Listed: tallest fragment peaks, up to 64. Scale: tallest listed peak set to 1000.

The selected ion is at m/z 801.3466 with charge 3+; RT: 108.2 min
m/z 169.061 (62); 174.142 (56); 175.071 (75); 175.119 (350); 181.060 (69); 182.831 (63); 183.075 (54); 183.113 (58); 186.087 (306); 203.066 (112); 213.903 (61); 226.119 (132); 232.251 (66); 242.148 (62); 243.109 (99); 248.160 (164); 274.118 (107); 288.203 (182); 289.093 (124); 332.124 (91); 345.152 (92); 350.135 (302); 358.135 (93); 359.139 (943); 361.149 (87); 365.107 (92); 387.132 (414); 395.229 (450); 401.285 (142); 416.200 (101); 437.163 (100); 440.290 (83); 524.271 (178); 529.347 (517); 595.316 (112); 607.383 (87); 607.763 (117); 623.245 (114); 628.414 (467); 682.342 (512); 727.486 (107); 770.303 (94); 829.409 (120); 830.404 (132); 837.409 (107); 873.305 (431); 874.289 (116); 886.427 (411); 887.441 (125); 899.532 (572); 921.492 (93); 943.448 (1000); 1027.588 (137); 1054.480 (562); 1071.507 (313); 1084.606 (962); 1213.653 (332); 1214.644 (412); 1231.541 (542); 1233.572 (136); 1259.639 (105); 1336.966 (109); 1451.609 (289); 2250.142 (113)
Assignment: SDFSWAAGQGYC(+57.02)QGGFSAEFTK picked at isotope +1
Probability correct: 90%
Modifications: carbamidomethylation on C12; Molecular formula: C107H145N27O35S; Protein's organism: Homo sapiens; Neutral mass: 2401.018 Da (M+1 peak); Stretches of unproven order: S1-D2, A6-Q9, G10-Y11, T21-K22
Marked peaks:
943.45 y9
1054.48 y10-NH3
1231.54 y11
682.34 y6
395.23 y3
886.43 y8
1071.51 y10
350.14 b3
1451.61 y13
524.27 y4
248.16 y2
829.41 y7
607.76 y11-NH3^2+
623.25 b5
595.32 y5
203.07 b2
437.16 b4
243.11 int(GQG)
332.12 b3-H2O
175.07 a2

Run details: The sample comes from Homo sapiens. Experimental condition: material: extracellular vesicles from monocyte-derived macrophages. Enzyme used for proteolysis: trypsin. Tandem mass spectra were obtained by HCD.